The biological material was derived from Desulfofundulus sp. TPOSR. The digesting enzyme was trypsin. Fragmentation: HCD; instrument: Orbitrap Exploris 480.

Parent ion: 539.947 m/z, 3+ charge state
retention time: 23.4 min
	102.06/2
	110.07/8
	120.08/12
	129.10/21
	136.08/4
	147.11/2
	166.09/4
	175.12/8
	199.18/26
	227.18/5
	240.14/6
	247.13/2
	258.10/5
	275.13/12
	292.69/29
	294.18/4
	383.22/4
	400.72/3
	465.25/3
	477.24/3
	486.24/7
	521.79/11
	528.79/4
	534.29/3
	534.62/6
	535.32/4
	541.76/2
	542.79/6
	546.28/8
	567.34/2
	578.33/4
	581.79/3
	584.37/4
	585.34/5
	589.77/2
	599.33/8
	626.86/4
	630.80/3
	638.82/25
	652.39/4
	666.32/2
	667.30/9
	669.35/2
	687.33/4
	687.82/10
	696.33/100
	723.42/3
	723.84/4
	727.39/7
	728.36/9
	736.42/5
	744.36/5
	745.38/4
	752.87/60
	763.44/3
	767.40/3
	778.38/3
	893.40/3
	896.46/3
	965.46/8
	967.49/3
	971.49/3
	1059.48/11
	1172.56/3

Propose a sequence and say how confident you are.
#1 LLDNLRDTMYHAR - 0.99

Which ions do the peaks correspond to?
175.12 [y1 +R] | 383.22 [y3 +HA] | 546.28 [y4 +Y] | 778.38 [y6 +TM] | 893.40 [y7 +D] | 581.79 [y9++ +LR] | 638.82 [y10++ +N] | 696.33 [y11++ +D] | 752.87 [y12++ +L] | 227.18 [b2 +LL] | 687.33 [y11-H2O++] | 687.82 [y11-NH3++] | 744.36 [y12-NH3++] | 199.18 [a2] | 110.07 [immonium H] | 136.08 [immonium Y]

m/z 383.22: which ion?
m/z 383.22 is y3: the last 3 residues (HAR), charge 1+.

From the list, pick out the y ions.
y1, y3, y4, y6, y7, y9, y10, y11 and y12.

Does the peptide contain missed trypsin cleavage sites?
The count is 1, after R6.